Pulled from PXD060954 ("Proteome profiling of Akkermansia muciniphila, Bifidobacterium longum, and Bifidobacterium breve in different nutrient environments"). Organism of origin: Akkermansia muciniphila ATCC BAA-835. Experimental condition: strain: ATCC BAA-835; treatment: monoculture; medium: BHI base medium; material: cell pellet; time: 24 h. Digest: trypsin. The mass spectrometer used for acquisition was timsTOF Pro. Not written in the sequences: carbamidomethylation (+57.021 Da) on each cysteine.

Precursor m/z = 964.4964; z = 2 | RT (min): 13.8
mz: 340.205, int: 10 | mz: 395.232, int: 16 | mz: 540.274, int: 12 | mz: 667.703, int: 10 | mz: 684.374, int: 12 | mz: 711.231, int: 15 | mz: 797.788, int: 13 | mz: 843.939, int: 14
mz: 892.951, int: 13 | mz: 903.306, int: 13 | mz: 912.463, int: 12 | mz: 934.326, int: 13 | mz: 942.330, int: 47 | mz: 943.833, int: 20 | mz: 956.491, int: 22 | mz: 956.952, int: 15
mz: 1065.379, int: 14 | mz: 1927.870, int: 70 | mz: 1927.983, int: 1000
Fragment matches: y3 395.232, prec 1927.983
Candidates: {"NKAEQAFYKPGEAVTFK": "60%"}
Observed mass: 1926.978 Da